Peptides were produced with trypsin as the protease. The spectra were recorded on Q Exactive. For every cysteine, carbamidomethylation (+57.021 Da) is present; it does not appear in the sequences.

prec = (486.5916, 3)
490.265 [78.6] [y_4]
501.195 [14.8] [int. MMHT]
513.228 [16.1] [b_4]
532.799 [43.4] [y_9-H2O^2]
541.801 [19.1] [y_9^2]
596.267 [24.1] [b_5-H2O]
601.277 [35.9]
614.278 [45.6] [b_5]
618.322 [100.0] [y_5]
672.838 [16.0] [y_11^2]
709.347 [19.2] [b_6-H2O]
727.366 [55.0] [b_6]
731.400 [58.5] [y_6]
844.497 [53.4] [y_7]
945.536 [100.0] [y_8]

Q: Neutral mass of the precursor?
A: From (m/z − 1.00728) × 3 we get 1456.753 Da.

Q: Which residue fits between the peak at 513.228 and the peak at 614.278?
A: The difference is 101.050, which corresponds to threonine (T), residue mass 101.048.

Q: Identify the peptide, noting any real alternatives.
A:
1. IMMHTLLQSDLR - very strong, 99%

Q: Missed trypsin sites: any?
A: No.

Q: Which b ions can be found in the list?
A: b4, b5 and b6.

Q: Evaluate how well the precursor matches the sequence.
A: Taking 486.5916 as the calculated m/z, the error equals 0.0 ppm.